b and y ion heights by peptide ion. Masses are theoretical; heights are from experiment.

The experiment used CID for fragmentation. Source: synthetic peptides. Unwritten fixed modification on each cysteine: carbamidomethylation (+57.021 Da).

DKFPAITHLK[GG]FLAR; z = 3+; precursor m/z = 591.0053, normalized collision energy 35
244.129/10% = b2+
244.629/1% = b4++
246.156/2% = y2+
374.727/1% = y5++
391.198/28% = b3+
431.269/3% = y6++
455.743/1% = b8++
488.250/2% = b4+
499.798/2% = y7++
506.309/4% = y4+
512.285/2% = b9++
550.322/6% = y8++
559.287/3% = b5+
606.864/2% = y9++
633.354/5% = b10++
642.383/4% = y10++
672.372/1% = b6+
690.909/100% = y11++
706.888/1% = b11++
748.446/5% = y5+
763.430/2% = b12++
764.443/51% = y12++
773.419/3% = b7+
798.948/3% = b13++
861.531/2% = y6+
998.589/2% = y7+
1099.637/1% = y8+

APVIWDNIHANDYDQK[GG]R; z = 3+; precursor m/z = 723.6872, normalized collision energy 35
268.166/4% = b3+
381.250/5% = b4+
523.775/2% = b9++
545.315/7% = y3+
559.293/1% = b10++
562.260/2% = y8++
567.329/3% = b5+
616.315/1% = b11++
630.789/8% = y9++
660.342/3% = y4+
673.828/4% = b12++
682.356/3% = b6+
687.331/3% = y10++
744.353/9% = y11++
755.360/1% = b13++
801.866/22% = y12++
812.873/2% = b14++
823.406/5% = y5+
894.906/100% = y13++
938.433/2% = y6+
951.448/36% = y14++
997.971/1% = b16++
1000.982/13% = y15++
1049.509/2% = y16++
1052.476/3% = y7+
1123.513/4% = y8+
1260.572/2% = y9+

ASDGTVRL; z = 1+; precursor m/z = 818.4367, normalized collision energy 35
387.271/1% = y3+
432.173/17% = b5+
545.341/100% = y5+
660.367/3% = y6+
687.342/12% = b7+

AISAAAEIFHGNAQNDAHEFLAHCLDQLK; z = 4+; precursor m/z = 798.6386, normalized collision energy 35
748.368/3% = b15++
773.363/2% = y20+++
776.397/1% = y6+
822.385/2% = y21+++
860.080/3% = y22+++
897.091/1% = b25+++
903.094/7% = y23+++
905.931/1% = y15++
926.773/19% = y24+++
950.452/11% = y25+++
974.451/9% = b19++
1003.142/100% = y27+++
1005.479/2% = y17++
1091.011/1% = y19++

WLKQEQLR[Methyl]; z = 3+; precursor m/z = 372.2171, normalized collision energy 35
189.135/6% = y1+
215.642/1% = y3++
280.164/2% = y4++
300.171/9% = b2+
302.219/17% = y2+
343.187/4% = b5++
344.193/14% = y5++
407.216/3% = b6++
408.240/75% = y6++
428.266/1% = b3+
430.277/12% = y3+
464.782/100% = y7++
556.324/1% = b4+
559.320/3% = y4+
687.378/5% = y5+

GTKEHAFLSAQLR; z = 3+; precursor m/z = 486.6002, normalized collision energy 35
159.076/3% = b2+
175.119/3% = y1+
277.140/7% = b5++
287.171/3% = b3+
288.203/5% = y2+
312.659/18% = b6++
344.211/5% = y6++
386.193/30% = b7++
416.262/16% = y3+
417.745/5% = y7++
442.735/57% = b8++
453.264/7% = y8++
521.769/8% = b10++
553.273/15% = b5+
574.331/100% = y5+
585.799/3% = b11++
586.315/5% = y10++
624.310/12% = b6+
642.341/2% = b12++
650.362/13% = y11++
687.415/51% = y6+
771.378/7% = b7+
834.483/14% = y7+
884.462/3% = b8+
905.520/2% = y8+

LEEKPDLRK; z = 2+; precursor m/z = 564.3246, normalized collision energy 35
243.134/18% = b2+
303.214/1% = y2+
314.692/2% = y5++
372.177/13% = b3+
378.740/12% = y6++
416.298/100% = y3+
443.261/46% = y7++
491.272/12% = b8++
500.271/82% = b4+
507.783/6% = y8++
531.325/5% = y4+
597.324/1% = b5+
628.378/85% = y5+
712.351/86% = b6+
756.473/12% = y6+
825.435/1% = b7+
885.515/12% = y7+
981.536/2% = b8+

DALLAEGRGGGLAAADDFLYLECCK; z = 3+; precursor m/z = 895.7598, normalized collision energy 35
298.612/2% = y4++
300.155/2% = b3+
307.143/6% = y2+
355.154/1% = y5++
413.239/4% = b4+
442.235/2% = b9++
467.174/34% = y3+
470.746/3% = b10++
484.277/2% = b5+
493.228/3% = y7++
499.257/3% = b11++
555.799/4% = b12++
566.762/5% = y8++
591.317/14% = b13++
596.217/63% = y4+
613.319/5% = b6+
624.275/2% = y9++
626.836/15% = b14++
662.354/15% = b15++
670.341/4% = b7+
681.789/5% = y10++
709.301/52% = y5+
717.307/5% = y11++
719.868/6% = b16++
752.826/8% = y12++
777.381/21% = b17++
788.345/14% = y13++
826.442/13% = b8+
844.887/4% = y14++
850.916/36% = b18++
872.364/82% = y6+
873.397/42% = y15++
883.463/24% = b9+
901.908/1% = y16++
907.458/19% = b19++
930.419/5% = y17++
940.485/5% = b10+
985.448/31% = y7+
988.989/100% = b20++
997.506/7% = b11+
1008.469/4% = y18++
1036.980/21% = y19++
1045.531/91% = b21++
1101.501/26% = y20++
1110.590/92% = b12+
1132.517/5% = y8+
1137.020/24% = y21++
1181.627/20% = b13+
1190.068/9% = b23++
1193.562/11% = y22++
1247.543/8% = y9+
1250.104/9% = y23++
1252.664/8% = b14+
1270.083/8% = b24++
1285.623/3% = y24++
1323.702/6% = b15+
1362.570/11% = y10+
1433.608/6% = y11+
1438.729/2% = b16+
1504.645/5% = y12+
1553.755/3% = b17+
1575.682/2% = y13+
1813.908/2% = b19+